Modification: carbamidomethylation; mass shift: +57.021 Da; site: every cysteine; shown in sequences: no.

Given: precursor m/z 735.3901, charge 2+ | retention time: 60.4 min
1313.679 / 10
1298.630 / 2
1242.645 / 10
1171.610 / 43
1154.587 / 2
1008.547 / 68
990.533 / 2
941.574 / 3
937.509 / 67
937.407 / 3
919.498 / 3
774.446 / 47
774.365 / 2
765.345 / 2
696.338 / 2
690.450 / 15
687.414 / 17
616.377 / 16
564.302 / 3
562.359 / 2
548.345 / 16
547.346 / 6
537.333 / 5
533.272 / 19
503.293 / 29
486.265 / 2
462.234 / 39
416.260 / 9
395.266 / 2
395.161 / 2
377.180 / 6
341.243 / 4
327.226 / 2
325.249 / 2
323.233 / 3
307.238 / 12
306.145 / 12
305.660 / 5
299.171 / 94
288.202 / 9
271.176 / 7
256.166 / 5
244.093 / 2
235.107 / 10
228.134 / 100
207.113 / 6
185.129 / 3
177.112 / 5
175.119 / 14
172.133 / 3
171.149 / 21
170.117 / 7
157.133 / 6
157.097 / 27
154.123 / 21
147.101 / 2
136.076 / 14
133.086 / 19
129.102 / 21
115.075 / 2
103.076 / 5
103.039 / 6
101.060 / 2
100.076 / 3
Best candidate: [Carbamyl]-IAAYAYSALSQIR
Chance of being right: 90%
Modified residues: carbamylation on the N-terminus
Precursor mass error: -1.2 ppm
Backbone bonds with an ion: 12 of 12
Source protein: Ragulator complex protein LAMTOR1 (Lamtor1, Q9CQ22)
Taxon: Mus musculus
Measured neutral mass: 1468.766 Da
Order not shown by the fragments: none
Fragment assignments:
y1 +R 175.119
y2 +I 288.202
y3 +Q 416.260
y4 +S 503.293
y5 +L 616.377
y6 +A 687.414
y7 +S 774.446
y8 +Y 937.509
y9 +A 1008.547
y10 +Y 1171.610
y11 +A 1242.645
y12 +A 1313.679
b1 +[Carbamyl]-I 157.097
b2 +A 228.134
b3 +A 299.171
b4 +Y 462.234
b5 +A 533.272
b6 +Y 696.338
y4-NH3 486.265
y8-H2O 919.498
y9-H2O 990.533
y10-NH3 1154.587
a1 129.102
a3 271.176
internal AL-CO 157.133
internal AL 185.129
internal AY-CO 207.113
internal AY 235.107
internal AAY 306.145
internal AAYA 377.180
imm. Y 136.076

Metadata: Sample from Mus musculus. The proteins were cleaved with trypsin. Fragmentation: HCD.